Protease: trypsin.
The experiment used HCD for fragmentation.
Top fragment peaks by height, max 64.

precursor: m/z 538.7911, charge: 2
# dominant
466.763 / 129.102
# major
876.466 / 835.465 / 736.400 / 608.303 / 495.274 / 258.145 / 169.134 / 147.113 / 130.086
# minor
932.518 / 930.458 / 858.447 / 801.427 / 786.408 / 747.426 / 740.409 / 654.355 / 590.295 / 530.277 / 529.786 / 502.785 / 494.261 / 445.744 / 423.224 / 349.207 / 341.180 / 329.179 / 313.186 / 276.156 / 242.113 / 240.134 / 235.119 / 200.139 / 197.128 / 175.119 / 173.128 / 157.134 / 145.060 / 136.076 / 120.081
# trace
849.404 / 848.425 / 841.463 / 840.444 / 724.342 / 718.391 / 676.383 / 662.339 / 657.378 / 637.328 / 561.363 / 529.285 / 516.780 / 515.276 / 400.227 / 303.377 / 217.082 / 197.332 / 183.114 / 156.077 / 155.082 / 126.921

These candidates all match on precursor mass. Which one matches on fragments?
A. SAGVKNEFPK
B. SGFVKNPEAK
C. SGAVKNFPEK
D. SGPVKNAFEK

The answer is D. How many b and y ions match? 3 for A, 6 for B, 8 for C and 16 for D.

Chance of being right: 99%
Peak labels:
y1 147.113
y2 276.156
y3 423.224
y4 494.261
y5 608.303
y6 736.400
y7 835.465
y8 932.518
y8²⁺ 466.763
y9²⁺ 495.274
b2 145.060
b3 242.113
b4 341.180
b7 654.355
b8 801.427
b9 930.458
y1-H2O 129.102
y1-NH3 130.086
y2-H2O 258.145
y5-H2O 590.295
y6-H2O 718.391
b7-NH3 637.328
a4 313.186
precursor-H2O²⁺ 529.786
precursor-NH3²⁺ 530.277
internal-GP 155.082
internal-PV-CO 169.134
internal-PV 197.128
immonium F 120.081